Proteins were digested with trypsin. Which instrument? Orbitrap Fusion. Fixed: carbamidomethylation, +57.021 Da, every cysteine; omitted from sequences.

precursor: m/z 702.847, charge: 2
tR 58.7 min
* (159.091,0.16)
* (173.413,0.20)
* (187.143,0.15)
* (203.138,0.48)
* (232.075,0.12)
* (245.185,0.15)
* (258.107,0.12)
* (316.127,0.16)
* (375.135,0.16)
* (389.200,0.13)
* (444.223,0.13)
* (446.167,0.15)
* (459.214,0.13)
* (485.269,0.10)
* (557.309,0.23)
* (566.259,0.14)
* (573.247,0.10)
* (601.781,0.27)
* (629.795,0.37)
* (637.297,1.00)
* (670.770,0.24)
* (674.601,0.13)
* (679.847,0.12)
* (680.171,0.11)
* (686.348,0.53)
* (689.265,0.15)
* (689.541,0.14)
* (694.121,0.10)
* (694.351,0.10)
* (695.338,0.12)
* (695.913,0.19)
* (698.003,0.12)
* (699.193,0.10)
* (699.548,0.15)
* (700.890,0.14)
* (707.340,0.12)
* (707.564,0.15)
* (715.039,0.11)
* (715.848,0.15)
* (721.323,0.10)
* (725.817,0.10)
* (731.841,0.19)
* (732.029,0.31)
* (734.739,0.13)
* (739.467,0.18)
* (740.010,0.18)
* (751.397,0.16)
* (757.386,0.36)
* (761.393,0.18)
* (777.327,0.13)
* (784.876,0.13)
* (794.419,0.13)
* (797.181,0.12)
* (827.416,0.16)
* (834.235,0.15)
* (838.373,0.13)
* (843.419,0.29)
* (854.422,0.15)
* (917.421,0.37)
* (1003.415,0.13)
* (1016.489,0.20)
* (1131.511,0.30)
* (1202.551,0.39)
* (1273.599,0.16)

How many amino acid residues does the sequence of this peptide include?
It has 12 residues.

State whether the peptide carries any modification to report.
No reportable modification.

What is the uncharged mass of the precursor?
1403.679 Da, where the mass equals 2 times (m/z − 1.00728).

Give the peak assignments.
637.297: b11^2 | 686.348: b5 | 203.138: y2 | 1202.551: b10 | 917.421: b7 | 757.386: b6 | 1131.511: b9 | 601.781: b10^2 | 557.309: b4 | 1016.489: b8 | 1273.599: b11 | 159.091: immonium W | 316.127: internal-WE | 375.135: internal-CVD | 446.167: internal-ACVD | 566.259: b9^2 | 444.223: b3 | 459.214: b7^2 | 389.200: y4 | 232.075: internal-AC | 258.107: internal-DAA

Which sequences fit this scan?
KWELEACVDAAL, 99%

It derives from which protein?
Mesothelin (MSLN, Q13421), residues 320 to 331.